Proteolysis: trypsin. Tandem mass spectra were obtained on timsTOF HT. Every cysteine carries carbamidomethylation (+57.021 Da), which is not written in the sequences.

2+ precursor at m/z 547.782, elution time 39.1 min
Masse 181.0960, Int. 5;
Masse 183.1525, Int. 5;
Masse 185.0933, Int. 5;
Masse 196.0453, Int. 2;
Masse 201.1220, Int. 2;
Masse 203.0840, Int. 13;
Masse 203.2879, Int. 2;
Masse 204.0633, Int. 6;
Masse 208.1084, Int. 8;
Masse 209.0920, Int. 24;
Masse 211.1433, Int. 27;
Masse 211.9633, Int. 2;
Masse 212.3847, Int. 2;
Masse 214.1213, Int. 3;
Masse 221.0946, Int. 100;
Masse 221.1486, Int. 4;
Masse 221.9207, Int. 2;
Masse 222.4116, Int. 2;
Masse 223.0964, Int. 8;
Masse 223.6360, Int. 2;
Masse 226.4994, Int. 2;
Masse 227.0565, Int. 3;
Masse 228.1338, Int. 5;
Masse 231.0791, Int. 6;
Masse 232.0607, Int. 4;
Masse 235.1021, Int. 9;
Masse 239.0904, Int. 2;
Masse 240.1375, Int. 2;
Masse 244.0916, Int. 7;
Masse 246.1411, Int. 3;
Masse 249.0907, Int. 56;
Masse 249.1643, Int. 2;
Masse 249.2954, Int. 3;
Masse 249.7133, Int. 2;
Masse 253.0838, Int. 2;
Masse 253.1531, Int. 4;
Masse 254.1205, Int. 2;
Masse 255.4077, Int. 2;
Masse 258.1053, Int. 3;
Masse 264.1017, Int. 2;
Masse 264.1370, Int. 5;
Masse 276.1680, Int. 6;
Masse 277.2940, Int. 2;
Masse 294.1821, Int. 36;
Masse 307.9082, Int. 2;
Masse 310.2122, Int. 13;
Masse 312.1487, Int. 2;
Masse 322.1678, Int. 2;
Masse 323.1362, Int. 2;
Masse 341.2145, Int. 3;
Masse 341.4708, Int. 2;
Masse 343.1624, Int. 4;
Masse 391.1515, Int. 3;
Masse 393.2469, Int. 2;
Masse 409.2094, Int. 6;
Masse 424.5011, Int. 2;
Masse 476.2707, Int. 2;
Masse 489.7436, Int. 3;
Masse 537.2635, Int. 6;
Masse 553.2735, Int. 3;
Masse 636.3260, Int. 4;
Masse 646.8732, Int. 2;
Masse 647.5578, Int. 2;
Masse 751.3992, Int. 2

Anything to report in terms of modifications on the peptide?
Yes, as follows: oxidation on M1.

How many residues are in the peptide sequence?
9 residues in total.

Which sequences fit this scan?
M[+15.9949]TPLVQDFK
Reliability: confident, 98%

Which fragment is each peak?
185.0933: b2-CH4SO, 211.1433: internal PL, 221.0946: a2, 228.1338: internal VQ, 231.0791: b2-H2O, 244.0916: internal QD, 249.0907: b2, 294.1821: y2, 310.2122: internal PLV, 343.1624: internal VQD, 409.2094: y3, 537.2635: y4

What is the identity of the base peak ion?
The peak at m/z 221.0946 comes from a2, that is, the first 2 residues (MT), charge 1+, minus CO.

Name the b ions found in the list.
b2.